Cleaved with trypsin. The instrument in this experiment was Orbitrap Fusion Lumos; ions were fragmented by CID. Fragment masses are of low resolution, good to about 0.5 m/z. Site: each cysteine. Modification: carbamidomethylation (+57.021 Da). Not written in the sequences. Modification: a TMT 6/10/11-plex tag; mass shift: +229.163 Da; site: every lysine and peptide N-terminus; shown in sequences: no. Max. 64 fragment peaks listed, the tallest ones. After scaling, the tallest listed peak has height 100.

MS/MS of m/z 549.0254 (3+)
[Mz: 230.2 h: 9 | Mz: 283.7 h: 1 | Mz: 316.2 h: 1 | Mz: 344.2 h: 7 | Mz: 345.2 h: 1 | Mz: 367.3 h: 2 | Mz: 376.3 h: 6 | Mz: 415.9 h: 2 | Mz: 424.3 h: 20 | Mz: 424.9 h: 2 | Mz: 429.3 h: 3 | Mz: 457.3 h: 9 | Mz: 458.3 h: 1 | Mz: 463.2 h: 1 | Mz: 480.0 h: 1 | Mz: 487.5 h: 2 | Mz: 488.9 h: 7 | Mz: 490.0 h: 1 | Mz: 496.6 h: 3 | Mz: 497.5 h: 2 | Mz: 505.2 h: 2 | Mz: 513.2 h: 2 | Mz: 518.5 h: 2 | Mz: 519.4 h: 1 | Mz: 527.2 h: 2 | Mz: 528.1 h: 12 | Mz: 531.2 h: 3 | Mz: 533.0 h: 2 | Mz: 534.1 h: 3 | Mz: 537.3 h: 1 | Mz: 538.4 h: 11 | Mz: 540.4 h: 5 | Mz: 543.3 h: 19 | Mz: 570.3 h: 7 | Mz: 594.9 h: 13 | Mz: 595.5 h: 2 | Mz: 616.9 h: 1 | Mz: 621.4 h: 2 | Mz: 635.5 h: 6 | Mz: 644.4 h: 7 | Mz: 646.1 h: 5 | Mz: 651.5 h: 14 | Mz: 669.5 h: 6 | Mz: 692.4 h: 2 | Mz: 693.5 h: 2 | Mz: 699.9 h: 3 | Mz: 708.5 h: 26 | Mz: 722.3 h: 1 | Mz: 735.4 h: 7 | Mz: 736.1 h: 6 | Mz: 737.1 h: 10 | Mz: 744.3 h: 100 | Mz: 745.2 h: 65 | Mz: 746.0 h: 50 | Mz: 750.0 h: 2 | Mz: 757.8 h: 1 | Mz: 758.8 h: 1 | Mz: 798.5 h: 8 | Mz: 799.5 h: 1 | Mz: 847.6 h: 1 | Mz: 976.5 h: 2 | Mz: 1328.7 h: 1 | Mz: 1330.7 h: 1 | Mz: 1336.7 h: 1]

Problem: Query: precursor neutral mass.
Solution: Using (m/z − 1.00728) × 3, the mass is 1644.054 Da.

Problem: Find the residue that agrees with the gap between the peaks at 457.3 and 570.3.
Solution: The separation is 113.0, consistent with leucine or isoleucine (L/I) at residue mass 113.1.

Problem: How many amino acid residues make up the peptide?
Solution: It has 8 residues.

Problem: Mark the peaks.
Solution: 376.3 -> y1, 367.3 -> y2(2+), 424.3 -> y3(2+), 488.9 -> y4(2+), 538.4 -> y5(2+), 594.9 -> y6(2+), 651.5 -> y7(2+), 344.2 -> b1, 457.3 -> b2, 570.3 -> b3, 669.5 -> b4, 798.5 -> b5, 635.5 -> b7(2+), 429.3 -> a2, 543.3 -> p-18(3+), 458.3 -> b2 13C, 799.5 -> b5 13C

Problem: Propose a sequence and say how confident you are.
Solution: NLLVENKK
Confidence: 99%

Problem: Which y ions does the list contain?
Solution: y1, y2, y3, y4, y5, y6 and y7.

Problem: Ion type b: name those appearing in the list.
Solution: b1, b2, b3, b4, b5 and b7.

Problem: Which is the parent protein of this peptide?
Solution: Pre-mRNA-splicing factor 18 (PRPF18, Q99633), residues 19 to 26.

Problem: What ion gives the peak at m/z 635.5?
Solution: You are looking at b7(2+) at m/z 635.5, which corresponds to the first 7 residues (NLLVENK), charge 2+.